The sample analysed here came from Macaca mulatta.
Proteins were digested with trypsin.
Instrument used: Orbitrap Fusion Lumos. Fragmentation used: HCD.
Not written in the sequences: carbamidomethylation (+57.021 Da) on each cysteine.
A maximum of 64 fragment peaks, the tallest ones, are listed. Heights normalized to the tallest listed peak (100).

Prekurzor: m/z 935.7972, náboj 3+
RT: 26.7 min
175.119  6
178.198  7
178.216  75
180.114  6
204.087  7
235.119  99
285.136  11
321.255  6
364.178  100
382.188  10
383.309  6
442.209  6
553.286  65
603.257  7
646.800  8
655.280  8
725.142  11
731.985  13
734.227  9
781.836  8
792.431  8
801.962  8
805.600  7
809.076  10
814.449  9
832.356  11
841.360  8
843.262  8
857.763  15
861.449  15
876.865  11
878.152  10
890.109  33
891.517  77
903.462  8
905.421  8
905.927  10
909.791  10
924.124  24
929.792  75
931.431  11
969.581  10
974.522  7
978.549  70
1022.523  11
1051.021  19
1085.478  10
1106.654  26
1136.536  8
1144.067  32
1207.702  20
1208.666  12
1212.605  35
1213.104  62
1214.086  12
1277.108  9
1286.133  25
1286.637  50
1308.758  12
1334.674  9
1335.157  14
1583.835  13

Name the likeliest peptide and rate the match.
{"HPFHWGGHEHSSTTTKSPLKPHGSR": "99%"}

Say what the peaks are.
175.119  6 y1
178.198  7 unassigned
178.216  75 unassigned
180.114  6 unassigned
204.087  7 unassigned
235.119  99 b2
285.136  11 FH internal
321.255  6 unassigned
364.178  100 b3-H2O
382.188  10 b3
383.309  6 unassigned
442.209  6 unassigned
553.286  65 y5
603.257  7 unassigned
646.800  8 unassigned
655.280  8 b11 2+
725.142  11 unassigned
731.985  13 unassigned
734.227  9 unassigned
781.836  8 unassigned
792.431  8 y15 2+
801.962  8 unassigned
805.600  7 unassigned
809.076  10 unassigned
814.449  9 unassigned
832.356  11 unassigned
841.360  8 b15-H2O 2+
843.262  8 unassigned
857.763  15 y23 3+
861.449  15 unassigned
876.865  11 unassigned
878.152  10 unassigned
890.109  33 y24 3+
891.517  77 y8
903.462  8 unassigned
905.421  8 b16-H2O 2+
905.927  10 b16-H2O 2+ M+1
909.791  10 unassigned
924.124  24 unassigned
929.792  75 prec-H2O 3+
931.431  11 unassigned
969.581  10 unassigned
974.522  7 unassigned
978.549  70 y9
1022.523  11 y19 2+
1051.021  19 y20 2+
1085.478  10 b9
1106.654  26 y10
1136.536  8 unassigned
1144.067  32 y21 2+
1207.702  20 y11
1208.666  12 unassigned
1212.605  35 y22 2+
1213.104  62 y22 2+ M+1
1214.086  12 unassigned
1277.108  9 unassigned
1286.133  25 y23 2+
1286.637  50 y23 2+ M+1
1308.758  12 y12
1334.674  9 y24 2+
1335.157  14 unassigned
1583.835  13 y15